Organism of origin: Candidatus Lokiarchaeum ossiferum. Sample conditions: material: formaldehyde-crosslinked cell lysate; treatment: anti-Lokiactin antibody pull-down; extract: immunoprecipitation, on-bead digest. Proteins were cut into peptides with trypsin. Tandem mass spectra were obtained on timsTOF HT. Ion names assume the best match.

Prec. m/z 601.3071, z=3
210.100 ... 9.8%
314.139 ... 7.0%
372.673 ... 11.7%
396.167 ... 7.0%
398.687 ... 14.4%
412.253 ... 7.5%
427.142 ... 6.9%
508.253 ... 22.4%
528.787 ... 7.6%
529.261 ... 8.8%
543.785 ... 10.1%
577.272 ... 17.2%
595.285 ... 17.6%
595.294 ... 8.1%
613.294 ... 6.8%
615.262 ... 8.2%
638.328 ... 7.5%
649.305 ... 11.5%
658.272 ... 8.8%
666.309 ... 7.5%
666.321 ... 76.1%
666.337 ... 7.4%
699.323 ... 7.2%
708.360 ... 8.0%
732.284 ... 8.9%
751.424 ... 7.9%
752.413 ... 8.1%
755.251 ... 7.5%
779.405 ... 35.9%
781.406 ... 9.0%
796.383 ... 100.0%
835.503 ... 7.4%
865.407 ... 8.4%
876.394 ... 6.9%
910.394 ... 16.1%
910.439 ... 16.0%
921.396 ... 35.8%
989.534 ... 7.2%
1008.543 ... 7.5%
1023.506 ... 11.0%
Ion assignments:
412.253,int ALLN
508.253,b5
543.785,b11-NH3²⁺
577.272,b6-H2O
595.285,b6
638.328,a7
666.321,b7
699.323,y6
779.405,b8
796.383,y7
910.439,y8
1023.506,y9
Candidate: HADAISALLNPSTNSYK (prob. 90%)
Precursor error: -0.6 ppm; Explained intensity: 55%; From protein: Glutamine synthetase (NEF87_001499, A0ABY6HRL2); Residues: 265-281; Species: Candidatus Lokiarchaeum; Neutral mass: 1800.899 Da